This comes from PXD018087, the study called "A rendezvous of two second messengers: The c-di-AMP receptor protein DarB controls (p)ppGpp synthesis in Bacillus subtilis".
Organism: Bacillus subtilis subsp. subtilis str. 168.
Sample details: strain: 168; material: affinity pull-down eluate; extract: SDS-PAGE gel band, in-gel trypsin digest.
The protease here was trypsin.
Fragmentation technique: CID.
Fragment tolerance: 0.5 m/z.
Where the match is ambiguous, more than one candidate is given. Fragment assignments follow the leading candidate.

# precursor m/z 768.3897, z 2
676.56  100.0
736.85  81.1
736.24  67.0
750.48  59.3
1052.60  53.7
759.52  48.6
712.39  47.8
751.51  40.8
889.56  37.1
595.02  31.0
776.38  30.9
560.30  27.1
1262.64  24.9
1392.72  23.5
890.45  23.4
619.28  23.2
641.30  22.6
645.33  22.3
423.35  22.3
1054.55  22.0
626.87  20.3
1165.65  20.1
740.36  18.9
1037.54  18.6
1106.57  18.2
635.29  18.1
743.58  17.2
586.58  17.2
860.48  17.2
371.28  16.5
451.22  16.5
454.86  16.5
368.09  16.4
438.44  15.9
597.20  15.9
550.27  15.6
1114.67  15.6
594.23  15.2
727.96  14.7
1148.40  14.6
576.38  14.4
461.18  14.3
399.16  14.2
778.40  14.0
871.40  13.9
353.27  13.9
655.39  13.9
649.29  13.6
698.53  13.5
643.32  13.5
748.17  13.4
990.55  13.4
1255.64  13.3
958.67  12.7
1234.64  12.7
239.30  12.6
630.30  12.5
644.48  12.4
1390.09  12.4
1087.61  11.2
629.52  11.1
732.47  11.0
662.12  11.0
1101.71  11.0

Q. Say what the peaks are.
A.
- 353.27: b4-H2O
- 371.28: b4
- 423.35: y3
- 560.30: y4
- 626.87: y10 2+
- 629.52: b6-H2O
- 676.56: y11 2+
- 759.52: precursor-H2O 2+
- 776.38: y6
- 889.56: y7
- 890.45: y7 iso1
- 958.67: b9-H2O
- 1052.60: y8
- 1165.65: y9
- 1234.64: y10-H2O

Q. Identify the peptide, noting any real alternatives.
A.
- IAVSLYLSEHM(+15.99)EK | 0.99

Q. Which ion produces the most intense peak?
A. At m/z 676.56: y11 2+, corresponding to the last 11 residues (VSLYLSEHMEK), charge 2+.

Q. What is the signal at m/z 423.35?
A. m/z 423.35 is assigned as y3, that is, the last 3 residues (MEK), charge 1+.

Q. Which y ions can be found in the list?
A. y3, y4, y6, y7, y8, y9, y10 and y11.

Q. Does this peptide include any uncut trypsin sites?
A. None present.